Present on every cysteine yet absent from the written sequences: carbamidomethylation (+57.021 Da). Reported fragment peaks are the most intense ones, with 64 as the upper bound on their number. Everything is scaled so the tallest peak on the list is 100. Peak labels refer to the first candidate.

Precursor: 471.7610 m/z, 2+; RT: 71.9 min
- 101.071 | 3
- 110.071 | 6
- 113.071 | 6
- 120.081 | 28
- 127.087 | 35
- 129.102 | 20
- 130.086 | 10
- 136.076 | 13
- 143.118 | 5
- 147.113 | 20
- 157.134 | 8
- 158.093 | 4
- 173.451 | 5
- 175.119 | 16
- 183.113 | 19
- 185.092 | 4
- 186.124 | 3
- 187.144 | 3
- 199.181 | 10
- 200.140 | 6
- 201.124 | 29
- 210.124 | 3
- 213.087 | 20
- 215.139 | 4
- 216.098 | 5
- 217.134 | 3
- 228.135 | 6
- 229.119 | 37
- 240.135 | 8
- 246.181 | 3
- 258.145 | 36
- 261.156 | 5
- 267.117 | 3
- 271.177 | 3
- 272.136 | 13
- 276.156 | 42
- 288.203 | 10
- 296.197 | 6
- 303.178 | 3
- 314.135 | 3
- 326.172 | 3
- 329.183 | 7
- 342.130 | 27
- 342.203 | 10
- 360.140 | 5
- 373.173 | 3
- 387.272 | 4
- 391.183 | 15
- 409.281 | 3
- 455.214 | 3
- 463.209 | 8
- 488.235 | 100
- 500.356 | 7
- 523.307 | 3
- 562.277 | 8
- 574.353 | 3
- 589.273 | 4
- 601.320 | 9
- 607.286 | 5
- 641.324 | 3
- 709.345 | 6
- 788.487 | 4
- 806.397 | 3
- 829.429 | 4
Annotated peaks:
y1-H2O: 129.102
y1-NH3: 130.086
y1: 147.113
internal-PD-CO: 185.092
a2: 201.124
internal-PD: 213.087
b2: 229.119
y2-H2O: 258.145
y2: 276.156
internal-IPD: 326.172
internal-PDE: 342.130
b3: 342.203
y3-H2O: 373.173
y3: 391.183
internal-IPDE: 455.214
y4: 488.235
y5: 601.320
y7: 829.429
Putative peptide: LDLIPDEK
Assignment confidence: 99%
Calculated mass: 941.5070 Da
Precursor error: +0.5 ppm
Share of listed intensity explained: 55%
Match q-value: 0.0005
Protein's organism: Fusobacterium nucleatum
Measured neutral mass: 941.507 Da
Order taken from the database: none

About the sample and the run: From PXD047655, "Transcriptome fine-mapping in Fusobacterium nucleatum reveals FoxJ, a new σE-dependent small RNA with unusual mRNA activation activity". The origin of the sample is Fusobacterium nucleatum subsp. nucleatum ATCC 23726. Experimental condition: strain: ATCC 23726; material: cells; genome: NZ_CP028109.1. Proteolysis was carried out with trypsin. Which instrument and fragmentation? Orbitrap Fusion and HCD.